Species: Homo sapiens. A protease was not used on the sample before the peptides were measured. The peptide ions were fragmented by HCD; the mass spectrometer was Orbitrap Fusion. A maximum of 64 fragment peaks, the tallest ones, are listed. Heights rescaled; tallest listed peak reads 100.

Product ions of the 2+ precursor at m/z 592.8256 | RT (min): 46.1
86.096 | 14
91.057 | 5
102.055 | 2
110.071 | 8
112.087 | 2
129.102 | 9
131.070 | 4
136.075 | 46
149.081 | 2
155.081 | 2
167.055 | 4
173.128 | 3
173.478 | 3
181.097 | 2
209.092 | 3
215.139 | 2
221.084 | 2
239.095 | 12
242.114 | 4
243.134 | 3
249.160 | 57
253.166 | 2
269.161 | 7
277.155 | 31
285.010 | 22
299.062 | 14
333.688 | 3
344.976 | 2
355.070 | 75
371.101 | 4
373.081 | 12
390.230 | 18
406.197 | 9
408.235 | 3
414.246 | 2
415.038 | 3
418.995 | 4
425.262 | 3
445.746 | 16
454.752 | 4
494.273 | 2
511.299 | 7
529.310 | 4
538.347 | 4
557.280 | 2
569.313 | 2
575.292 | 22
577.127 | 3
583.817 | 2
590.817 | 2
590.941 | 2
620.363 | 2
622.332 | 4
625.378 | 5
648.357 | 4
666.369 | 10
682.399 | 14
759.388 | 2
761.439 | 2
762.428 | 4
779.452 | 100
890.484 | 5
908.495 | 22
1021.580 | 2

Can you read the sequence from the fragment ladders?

The precursor at m/z 592.8256, charge 2+, has a neutral mass of 1183.637 Da.

y ions in order from the C-terminus, measured from water plus a proton (19.018):
y2 269.161: +250.143 = a gap (could be H + L/I, in either order)
y3 425.262: +156.101 = R
y4 538.347: +113.085 = L/I
y5 625.378: +87.031 = S
y6 682.399: +57.021 = G
y7 779.452: +97.053 = P
y8 908.495: +129.043 = E
y9 1021.580: +113.085 = L/I
Subtracting the last y ion from MH+: 163.06 = Y

Beginning at a proton (1.007), read the b ions from the N-terminus:
b2 277.155: +276.148 = a gap (could be L/I + Y, in either order)
b3 406.197: +129.042 = E

Reading, N- to C-terminus: YLEPGSLR{250.143} (unresolved stretches are given as masses). Each L may be isoleucine.

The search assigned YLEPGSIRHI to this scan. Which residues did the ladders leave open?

HI accounts for the 250.143 gap (calc. 250.143).
Its calculated mass is 1183.635 Da, and the precursor gives 1183.637.

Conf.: very strong
Fragment annotation: 86.096: imm. L/I | 102.055: imm. E | 110.071: imm. H | 112.087: imm. R-NH3 | 136.075: imm. Y | 155.081: internal PG | 215.139: internal LE-CO | 242.114: internal PGS | 243.134: internal LE | 249.160: a2 | 269.161: y2 | 277.155: b2 | 390.230: y7 2+ | 406.197: b3 | 408.235: y3-NH3 | 414.246: internal GSIR | 425.262: y3 | 445.746: y8-H2O 2+ | 454.752: y8 2+ | 511.299: internal PGSIR | 538.347: y4 | 583.817: precursor-H2O 2+ | 625.378: y5 | 648.357: internal PGSIRH | 682.399: y6 | 761.439: y7-H2O | 762.428: y7-NH3 | 779.452: y7 | 890.484: y8-H2O | 908.495: y8 | 1021.580: y9